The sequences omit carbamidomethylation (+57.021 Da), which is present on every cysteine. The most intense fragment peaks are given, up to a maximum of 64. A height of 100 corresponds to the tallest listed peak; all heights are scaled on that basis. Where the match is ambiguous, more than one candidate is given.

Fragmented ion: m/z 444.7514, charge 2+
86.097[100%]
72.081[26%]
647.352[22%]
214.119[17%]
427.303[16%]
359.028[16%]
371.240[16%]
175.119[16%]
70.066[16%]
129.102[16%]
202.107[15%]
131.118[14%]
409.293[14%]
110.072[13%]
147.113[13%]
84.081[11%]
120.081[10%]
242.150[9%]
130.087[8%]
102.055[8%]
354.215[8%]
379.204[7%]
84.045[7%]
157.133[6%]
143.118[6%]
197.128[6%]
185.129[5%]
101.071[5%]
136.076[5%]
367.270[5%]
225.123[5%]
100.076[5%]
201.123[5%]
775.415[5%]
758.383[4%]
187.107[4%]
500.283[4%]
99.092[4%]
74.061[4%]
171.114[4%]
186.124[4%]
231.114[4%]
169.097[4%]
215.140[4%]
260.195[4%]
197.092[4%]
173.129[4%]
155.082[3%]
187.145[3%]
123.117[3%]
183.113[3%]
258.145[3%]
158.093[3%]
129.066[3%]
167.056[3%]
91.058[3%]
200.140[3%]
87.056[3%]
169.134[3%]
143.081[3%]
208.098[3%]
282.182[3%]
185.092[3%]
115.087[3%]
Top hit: IQFEPVR
Probability correct: 0.99
Other candidates: none close
Mods: none
Precursor error: +2.0 ppm
Matched intensity: 50%
From protein: E3 ubiquitin-protein ligase bre-1 (rfp-1, P34537)
Species: Caenorhabditis elegans
Fragment matches:
immonium P 70.07
immonium V 72.08
immonium E-18 84.05
immonium L/I 86.10
immonium Q 101.07
immonium E 102.06
immonium F 120.08
y(1)-17 158.09
internal PV-28 169.13
y(1) 175.12
internal PV 197.13
b(2)-17 225.12
b(2) 242.15
y(3)-17 354.22
y(3) 371.24
y(6)-18(2+) 379.20
y(4) 500.28
y(5) 647.35
y(6)-17 758.38
y(6) 775.42

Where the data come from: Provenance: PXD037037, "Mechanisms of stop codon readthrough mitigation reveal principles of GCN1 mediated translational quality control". Species in the dataset: Caenorhabditis elegans and Homo sapiens. Digested with trypsin. The fragmentation method was HCD, and the measurements were made on Q Exactive HF.